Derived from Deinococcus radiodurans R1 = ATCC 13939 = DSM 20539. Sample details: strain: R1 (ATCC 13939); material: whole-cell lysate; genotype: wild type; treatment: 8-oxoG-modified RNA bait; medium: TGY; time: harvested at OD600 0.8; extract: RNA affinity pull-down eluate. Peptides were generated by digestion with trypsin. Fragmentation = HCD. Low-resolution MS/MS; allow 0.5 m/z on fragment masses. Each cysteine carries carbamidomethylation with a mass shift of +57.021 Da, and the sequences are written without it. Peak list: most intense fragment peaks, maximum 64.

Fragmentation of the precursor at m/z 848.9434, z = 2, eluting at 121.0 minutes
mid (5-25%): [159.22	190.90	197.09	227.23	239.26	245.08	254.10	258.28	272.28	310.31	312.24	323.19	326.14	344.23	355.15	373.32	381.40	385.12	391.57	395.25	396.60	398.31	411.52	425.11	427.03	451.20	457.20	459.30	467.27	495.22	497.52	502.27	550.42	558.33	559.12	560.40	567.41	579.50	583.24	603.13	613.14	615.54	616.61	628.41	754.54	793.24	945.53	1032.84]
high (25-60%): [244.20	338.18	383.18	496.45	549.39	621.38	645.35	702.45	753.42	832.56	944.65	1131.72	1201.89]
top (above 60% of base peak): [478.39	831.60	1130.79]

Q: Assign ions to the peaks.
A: 159.22 -> Imm-W; 197.09 -> a2; 227.23 -> y2-NH3; 244.20 -> y2; 310.31 -> a3; 338.18 -> b3; 373.32 -> y3; 395.25 -> b4; 478.39 -> b5-H2O; 496.45 -> b5; 502.27 -> y4; 549.39 -> b6-H2O; 567.41 -> b6; 615.54 -> y5; 702.45 -> y6; 753.42 -> b7; 754.54 -> b7 M+1; 831.60 -> y7; 832.56 -> y7 M+1; 944.65 -> y8; 945.53 -> y8 M+1; 1130.79 -> y9; 1131.72 -> y9 M+1; 1201.89 -> y10

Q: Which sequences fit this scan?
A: {"[-17.0265]-QIIGTAWIESIEEPK": "very strong"}

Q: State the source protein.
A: AlgP-related protein (DR_1480, Q9RUB1), residues 399 to 413.

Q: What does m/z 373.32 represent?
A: The peak at m/z 373.32 is the ion y3, which here means the last 3 residues (EPK), charge 1+.

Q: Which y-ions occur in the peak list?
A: y2, y3, y4, y5, y6, y7, y8, y9 and y10.